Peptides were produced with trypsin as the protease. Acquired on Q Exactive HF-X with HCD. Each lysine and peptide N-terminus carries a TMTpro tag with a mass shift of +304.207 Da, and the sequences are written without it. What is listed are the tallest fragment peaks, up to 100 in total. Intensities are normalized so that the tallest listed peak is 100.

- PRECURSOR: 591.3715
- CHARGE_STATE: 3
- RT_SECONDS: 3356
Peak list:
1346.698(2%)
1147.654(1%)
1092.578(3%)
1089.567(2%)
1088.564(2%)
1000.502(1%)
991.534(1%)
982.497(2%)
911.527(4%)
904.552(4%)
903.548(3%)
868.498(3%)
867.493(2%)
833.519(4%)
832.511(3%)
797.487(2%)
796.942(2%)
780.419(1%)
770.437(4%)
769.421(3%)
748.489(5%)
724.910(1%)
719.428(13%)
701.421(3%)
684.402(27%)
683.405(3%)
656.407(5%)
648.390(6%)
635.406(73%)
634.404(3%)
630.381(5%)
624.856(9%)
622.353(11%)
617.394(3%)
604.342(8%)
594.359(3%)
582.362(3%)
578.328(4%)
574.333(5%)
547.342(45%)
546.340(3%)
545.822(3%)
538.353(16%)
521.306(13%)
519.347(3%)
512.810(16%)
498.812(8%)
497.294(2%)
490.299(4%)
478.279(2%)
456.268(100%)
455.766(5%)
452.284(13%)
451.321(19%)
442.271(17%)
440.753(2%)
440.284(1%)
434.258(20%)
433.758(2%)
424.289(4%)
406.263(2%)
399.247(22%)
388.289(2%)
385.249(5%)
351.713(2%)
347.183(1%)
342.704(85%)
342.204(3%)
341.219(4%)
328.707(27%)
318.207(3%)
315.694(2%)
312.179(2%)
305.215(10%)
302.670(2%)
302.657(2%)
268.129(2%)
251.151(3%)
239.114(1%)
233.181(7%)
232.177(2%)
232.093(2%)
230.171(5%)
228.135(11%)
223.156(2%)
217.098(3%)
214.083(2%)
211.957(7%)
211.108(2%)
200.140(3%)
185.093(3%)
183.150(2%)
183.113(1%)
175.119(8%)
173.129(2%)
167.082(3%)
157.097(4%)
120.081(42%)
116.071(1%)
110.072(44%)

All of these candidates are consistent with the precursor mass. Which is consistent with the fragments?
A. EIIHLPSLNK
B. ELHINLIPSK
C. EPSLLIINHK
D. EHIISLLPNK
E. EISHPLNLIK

The peptide is ELHINLIPSK (B). Ion matches (b and y): 5 for A, 14 for B, 3 for C, 6 for D and 4 for E.

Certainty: 99%
Explained peaks: 110.072 Imm-H, 157.097 int PS-CO, 167.082 int PS-H2O, 185.093 int PS, 200.140 int IN-CO, 223.156 int LH-CO, 228.135 int IN, 251.151 int LH, 305.215 intact tag, 318.207 y3(2+), 341.219 int INL, 342.704 b3(2+), 399.247 b4(2+), 406.263 a1, 434.258 b1, 451.321 y1, 456.268 b5(2+), 478.279 int LHIN, 512.810 b6(2+), 519.347 a2, 538.353 y2, 547.342 b2, 617.394 y3-H2O, 635.406 y3, 656.407 a3, 684.402 b3, 748.489 y4, 797.487 b4, 911.527 b5
Apparently also in the isolation window: EITALAPSTMK (3+), giving 582.362 y2, 648.390 b3, 683.405 y3, 719.428 b4, 770.437 y4, 832.511 b5, 867.493 y5, 903.548 b6